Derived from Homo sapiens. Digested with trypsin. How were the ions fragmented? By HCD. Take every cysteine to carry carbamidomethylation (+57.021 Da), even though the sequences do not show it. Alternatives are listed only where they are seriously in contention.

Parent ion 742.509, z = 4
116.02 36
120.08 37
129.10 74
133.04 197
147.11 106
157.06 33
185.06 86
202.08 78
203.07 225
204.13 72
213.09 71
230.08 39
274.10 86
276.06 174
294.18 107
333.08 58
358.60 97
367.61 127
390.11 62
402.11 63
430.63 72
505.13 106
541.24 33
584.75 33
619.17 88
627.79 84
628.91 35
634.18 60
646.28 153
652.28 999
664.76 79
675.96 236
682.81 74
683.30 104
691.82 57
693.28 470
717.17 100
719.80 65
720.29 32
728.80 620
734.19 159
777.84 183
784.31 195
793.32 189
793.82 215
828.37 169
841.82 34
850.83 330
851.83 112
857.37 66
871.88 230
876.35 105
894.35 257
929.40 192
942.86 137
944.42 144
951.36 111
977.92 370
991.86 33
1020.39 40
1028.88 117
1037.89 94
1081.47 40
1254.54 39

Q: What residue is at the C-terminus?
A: K, lysine.

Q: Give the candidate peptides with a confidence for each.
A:
* CDNDNDCGDNSDEAGCSHSCSSTQFK - high, 99%

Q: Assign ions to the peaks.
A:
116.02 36 ?
120.08 37 F immonium
129.10 74 y1-H2O
133.04 197 a1
147.11 106 y1
157.06 33 ?
185.06 86 internal SD-H2O
202.08 78 internal NS
203.07 225 internal SD
204.13 72 ?
213.09 71 ?
230.08 39 internal DN
274.10 86 ?
276.06 174 b2
294.18 107 y2
333.08 58 internal DCG
358.60 97 ?
367.61 127 ?
390.11 62 b3
402.11 63 ?
430.63 72 ?
505.13 106 b4
541.24 33 y9++
584.75 33 y10++
619.17 88 b5
627.79 84 ?
628.91 35 ?
634.18 60 ?
646.28 153 ?
652.28 999 ?
664.76 79 y11++
675.96 236 ?
682.81 74 ?
683.30 104 ?
691.82 57 ?
693.28 470 y12++
717.17 100 b6-NH3
719.80 65 y13-H2O++
720.29 32 y13-NH3++
728.80 620 y13++
734.19 159 b6
777.84 183 ?
784.31 195 y14-H2O++
793.32 189 y14++
793.82 215 y14++ isotope
828.37 169 ?
841.82 34 y15-H2O++
850.83 330 y15++
851.83 112 ?
857.37 66 y7
871.88 230 ?
876.35 105 ?
894.35 257 y16++
929.40 192 ?
942.86 137 y17-NH3++
944.42 144 y8
951.36 111 y17++
977.92 370 ?
991.86 33 ?
1020.39 40 ?
1028.88 117 y19-NH3++
1037.89 94 ?
1081.47 40 y9
1254.54 39 ?

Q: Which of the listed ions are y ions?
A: y1, y2, y7, y8, y9, y10, y11, y12, y13, y14, y15, y16 and y17.

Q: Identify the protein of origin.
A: Prolow-density lipoprotein receptor-related protein 1 (LRP1, Q07954), residues 996 to 1021.